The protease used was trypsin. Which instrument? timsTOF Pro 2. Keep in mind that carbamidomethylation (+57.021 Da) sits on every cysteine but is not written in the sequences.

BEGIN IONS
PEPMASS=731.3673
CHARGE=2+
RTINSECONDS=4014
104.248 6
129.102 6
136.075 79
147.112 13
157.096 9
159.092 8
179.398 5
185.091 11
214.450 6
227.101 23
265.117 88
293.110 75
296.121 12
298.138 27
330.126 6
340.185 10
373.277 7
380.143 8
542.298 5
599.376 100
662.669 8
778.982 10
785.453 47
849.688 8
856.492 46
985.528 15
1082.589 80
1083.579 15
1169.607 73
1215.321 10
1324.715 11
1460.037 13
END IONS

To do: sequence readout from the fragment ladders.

Precursor at m/z 731.3673 and 2+, hence neutral mass 1460.720 Da.

y series (read from the C-terminus; start 19.018, water plus a proton):
y1 147.112: +128.094 = K
y3 373.277: +226.165 = a gap consistent with L/I + L/I
y5 599.376: +226.099 = a gap (could be E + P, in either order)
y6 785.453: +186.077 = W
y7 856.492: +71.039 = A
y8 985.528: +129.036 = E
y9 1082.589: +97.061 = P
y10 1169.607: +87.018 = S
Last y ion to MH+: 292.12 = a gap (could be E + Y, in either order)

b series, N-terminal residue first, counted from a proton (1.007):
b2 293.110: +292.103 = a gap (could be E + Y, in either order)
b3 380.143: +87.033 = S

Reading, N- to C-terminus: <gap 292.103>SPEAW<gap 226.099><gap 226.165>K (unresolved stretches are given as masses).

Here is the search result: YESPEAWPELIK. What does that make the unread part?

The gap of 292.103 is YE, calculated 292.106.
The gap of 226.099 is PE, calculated 226.095.
The gap of 226.165 is LI, calculated 226.168.
Calculated mass 1460.719 Da; observed 1460.720 Da.

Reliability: confident, 99%
Explained peaks:
- 147.112: y1
- 373.277: y3
- 599.376: y5
- 785.453: y6
- 856.492: y7
- 985.528: y8
- 1082.589: y9
- 1169.607: y10
- 293.110: b2
- 380.143: b3
- 129.102: y1-H2O
- 265.117: a2
- 157.096: SP-CO internal
- 185.091: SP internal
- 227.101: PE internal
- 298.138: PEA internal
- 340.185: PEL internal
- 136.075: Y immonium
- 159.092: W immonium